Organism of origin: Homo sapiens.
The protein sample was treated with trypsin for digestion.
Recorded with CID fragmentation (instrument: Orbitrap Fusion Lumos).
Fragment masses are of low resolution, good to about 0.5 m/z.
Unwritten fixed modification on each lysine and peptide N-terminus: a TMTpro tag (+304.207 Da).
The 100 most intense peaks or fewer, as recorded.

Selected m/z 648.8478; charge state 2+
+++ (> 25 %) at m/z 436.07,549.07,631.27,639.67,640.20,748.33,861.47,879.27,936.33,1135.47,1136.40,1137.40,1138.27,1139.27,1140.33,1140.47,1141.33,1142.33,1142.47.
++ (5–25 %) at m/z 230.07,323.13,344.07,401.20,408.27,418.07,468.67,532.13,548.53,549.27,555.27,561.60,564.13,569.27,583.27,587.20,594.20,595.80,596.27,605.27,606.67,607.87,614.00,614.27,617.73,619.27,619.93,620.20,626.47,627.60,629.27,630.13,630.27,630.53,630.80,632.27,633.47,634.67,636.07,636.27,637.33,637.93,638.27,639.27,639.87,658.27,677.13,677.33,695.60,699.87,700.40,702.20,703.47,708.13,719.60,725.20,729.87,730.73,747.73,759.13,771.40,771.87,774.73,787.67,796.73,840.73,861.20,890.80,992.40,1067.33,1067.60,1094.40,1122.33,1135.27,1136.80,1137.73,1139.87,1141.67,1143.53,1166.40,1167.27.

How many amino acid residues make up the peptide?
A total of 8 residues.

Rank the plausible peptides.
MLQAMGWR
Confidence in the match: 99%

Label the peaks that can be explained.
y2-NH3 (344.07), y3 (418.07), b1 (436.07), y4 or b2 (549.07), y5 (620.20), prec-H2O++ (639.67), b3 (677.13), y6 or b4 (748.33), y7 (861.47), b5 (879.27), b6 (936.33), b7 (1122.33)

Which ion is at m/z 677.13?
m/z 677.13 is labelled b3, which refers to the first 3 residues (MLQ), charge 1+.

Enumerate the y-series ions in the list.
y3, y5 and y7.

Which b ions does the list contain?
b1, b3, b5, b6 and b7.

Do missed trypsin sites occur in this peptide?
The peptide contains none.